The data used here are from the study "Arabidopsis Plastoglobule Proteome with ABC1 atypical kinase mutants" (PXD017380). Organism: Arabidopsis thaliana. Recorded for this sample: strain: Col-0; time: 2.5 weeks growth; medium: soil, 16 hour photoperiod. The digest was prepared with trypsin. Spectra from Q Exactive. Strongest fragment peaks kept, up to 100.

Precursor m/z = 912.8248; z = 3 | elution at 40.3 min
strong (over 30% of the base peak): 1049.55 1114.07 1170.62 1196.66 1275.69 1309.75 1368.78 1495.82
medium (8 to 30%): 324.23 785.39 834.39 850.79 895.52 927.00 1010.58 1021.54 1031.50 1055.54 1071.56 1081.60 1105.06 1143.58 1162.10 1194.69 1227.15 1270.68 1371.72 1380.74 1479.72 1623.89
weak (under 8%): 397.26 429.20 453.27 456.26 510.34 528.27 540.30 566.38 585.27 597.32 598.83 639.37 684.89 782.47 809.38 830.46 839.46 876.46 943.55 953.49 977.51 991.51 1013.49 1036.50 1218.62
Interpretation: VSPLLEGSTTQQWLWNNTRPLAKP (confident, 99%)
Modified residues: none
Molecular formula: C124H194N34O36
Calculated mass: 2735.4395 Da
Precursor mass error: +4.8 ppm
Intensity explained: 60%
Bond coverage: 13 of 23
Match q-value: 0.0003
Residues the ladder does not order: V1-S2, G7-S8, N16-P24
Peak identities:
mz,ion
1170.62,y20++
1114.07,y19++
1049.55,y18++
1196.66,y10+
1495.82,y12+
1275.69,y22++
1309.75,y11+
1623.89,y13+
850.79,y22+++
1105.06,y19-H2O++
1010.58,y9+
1227.15,y21++
927.00,y15++
1162.10,y20-NH3++
324.23,PLL internal
977.51,y16++
1218.62,y21-NH3++
876.46,y14++
510.34,b5+
639.37,b6+
597.32,PLLEGS internal
598.83,y10++